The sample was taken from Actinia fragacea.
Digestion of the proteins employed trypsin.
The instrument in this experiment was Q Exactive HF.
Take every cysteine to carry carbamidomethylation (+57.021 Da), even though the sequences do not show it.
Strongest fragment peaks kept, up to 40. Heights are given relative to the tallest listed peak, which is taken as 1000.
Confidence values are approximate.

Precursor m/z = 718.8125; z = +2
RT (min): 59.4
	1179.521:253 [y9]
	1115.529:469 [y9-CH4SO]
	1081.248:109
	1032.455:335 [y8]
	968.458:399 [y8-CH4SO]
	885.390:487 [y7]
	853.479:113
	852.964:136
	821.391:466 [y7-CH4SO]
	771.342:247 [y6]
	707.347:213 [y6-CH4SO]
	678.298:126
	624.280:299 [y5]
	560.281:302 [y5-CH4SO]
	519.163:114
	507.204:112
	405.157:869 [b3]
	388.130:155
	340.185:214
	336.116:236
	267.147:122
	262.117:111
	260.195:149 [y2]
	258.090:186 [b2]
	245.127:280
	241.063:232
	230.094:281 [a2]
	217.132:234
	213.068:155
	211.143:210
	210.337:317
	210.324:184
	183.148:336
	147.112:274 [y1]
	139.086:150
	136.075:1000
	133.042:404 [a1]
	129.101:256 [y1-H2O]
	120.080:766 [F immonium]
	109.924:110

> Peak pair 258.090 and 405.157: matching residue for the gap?
The two peaks differ by 147.067; this matches phenylalanine (F), residue mass 147.068.

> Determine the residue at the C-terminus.
K, that is, lysine.

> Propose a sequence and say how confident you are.
CPFFNFGCM(+15.99)LK, 99%

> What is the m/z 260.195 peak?
The signal at m/z 260.195 corresponds to y2, namely the last 2 residues (LK), charge 1+.